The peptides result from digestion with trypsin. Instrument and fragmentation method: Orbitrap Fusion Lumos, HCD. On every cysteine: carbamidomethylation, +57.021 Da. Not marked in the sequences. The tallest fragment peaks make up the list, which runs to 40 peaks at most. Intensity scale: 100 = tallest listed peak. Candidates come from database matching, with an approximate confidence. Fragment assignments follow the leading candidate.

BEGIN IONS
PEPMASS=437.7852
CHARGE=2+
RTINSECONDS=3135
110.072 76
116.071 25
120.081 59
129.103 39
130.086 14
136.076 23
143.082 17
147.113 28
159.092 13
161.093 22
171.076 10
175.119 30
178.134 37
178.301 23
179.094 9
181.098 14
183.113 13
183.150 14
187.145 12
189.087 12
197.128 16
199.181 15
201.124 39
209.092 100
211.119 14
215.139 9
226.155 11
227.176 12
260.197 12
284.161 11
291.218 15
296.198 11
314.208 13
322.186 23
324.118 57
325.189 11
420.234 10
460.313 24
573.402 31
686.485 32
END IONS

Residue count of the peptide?
The peptide is 8 residues long.

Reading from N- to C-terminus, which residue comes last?
That is lysine (K).

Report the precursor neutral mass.
The neutral mass is 873.556 Da, from (m/z − 1.00728) × 2.

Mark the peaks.
147.11 [y1]; 260.20 [y2]; 460.31 [y4]; 573.40 [y5]; 686.49 [y6]; 189.09 [b2]; 129.10 [y1-H2O]; 130.09 [y1-NH3]; 171.08 [b2-H2O]; 284.16 [b3-H2O]; 161.09 [a2]; 296.20 [LLS-H2O internal]; 314.21 [LLS internal]

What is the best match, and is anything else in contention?
STLLSLLK
Probability correct: 99%

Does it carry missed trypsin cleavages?
Zero.